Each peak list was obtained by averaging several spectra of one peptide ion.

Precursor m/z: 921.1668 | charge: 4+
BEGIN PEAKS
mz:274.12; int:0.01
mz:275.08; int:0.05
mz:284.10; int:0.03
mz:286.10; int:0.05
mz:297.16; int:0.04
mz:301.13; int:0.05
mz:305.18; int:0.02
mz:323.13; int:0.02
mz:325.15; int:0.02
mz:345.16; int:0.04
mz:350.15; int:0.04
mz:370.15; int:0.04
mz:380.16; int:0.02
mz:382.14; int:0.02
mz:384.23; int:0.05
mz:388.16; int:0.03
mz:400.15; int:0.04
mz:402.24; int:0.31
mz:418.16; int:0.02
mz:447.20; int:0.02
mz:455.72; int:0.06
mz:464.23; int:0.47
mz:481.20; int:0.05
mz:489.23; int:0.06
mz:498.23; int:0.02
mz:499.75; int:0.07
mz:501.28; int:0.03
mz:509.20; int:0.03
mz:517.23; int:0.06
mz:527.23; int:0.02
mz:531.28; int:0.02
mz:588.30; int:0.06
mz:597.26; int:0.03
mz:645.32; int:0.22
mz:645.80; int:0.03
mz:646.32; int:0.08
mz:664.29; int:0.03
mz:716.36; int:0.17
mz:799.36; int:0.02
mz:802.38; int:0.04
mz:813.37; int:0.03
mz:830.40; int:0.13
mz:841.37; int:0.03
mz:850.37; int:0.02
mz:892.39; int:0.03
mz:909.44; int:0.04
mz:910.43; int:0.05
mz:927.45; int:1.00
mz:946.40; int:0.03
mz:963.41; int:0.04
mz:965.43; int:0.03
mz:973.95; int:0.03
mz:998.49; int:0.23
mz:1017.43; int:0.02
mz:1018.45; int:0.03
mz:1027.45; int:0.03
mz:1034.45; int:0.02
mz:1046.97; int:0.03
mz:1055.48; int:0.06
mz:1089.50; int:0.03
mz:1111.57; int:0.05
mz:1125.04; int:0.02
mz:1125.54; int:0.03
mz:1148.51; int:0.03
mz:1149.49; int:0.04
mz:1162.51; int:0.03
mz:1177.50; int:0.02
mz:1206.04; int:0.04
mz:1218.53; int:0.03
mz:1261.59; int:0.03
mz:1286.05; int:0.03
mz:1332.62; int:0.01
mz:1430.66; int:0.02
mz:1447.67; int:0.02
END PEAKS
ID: SSEGGVFNNAAQVWNHTFYWN(+0.98)C(+57.02)LAPNAGGEPTGK
Match probability: 90%
Alternatives: SSEGGVFNNAAQVWN(+0.98)HTFYWNC(+57.02)LAPNAGGEPTGK, probability 10%
Positional isomers that this scan does not fully resolve.
PTMs: deamidation on N21 and carbamidomethylation on C22
Elemental formula: C163H229N45O52S
Backbone bonds with an ion: 23 of 33
Order not fixed by the main ion series: S1-G5, N15-F18, T32-K34
Identified fragments under the best match:
ion	m/z
y3	305.18
y4	402.24
y5	531.28
y6	588.30
y7	645.32
y8	716.36
y9	830.40
y10	927.45
y10^2	464.23
y11	998.49
y11^2	499.75
y12	1111.57
b5	418.16
b6	517.23
b7	664.29
b9	892.39
b10	963.41
b11	1034.45
b12	1162.51
b13	1261.59
b14	1447.67
b18^2	973.95
b19^2	1055.48
b20^2	1148.51
b21^2	1206.04
b22^2	1286.05
y4-H2O	384.23
y9-NH3	813.37
y10-H2O	909.44
y10-NH3	910.43
y10-NH3^2	455.72
b3-H2O	286.10
b5-H2O	400.15
b10-NH3	946.40
b11-NH3	1017.43
b16-NH3^2	841.37
b18-NH3^2	965.43
b19-NH3^2	1046.97
a6	489.23
int. C(+57.02)L	274.12
int. WN	301.13
int. C(+57.02)LA	345.16
int. YW	350.15
int. FNNA	447.20
y7 isotope	646.32

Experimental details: This sample is of Escherichia coli origin. Dissociation method: HCD.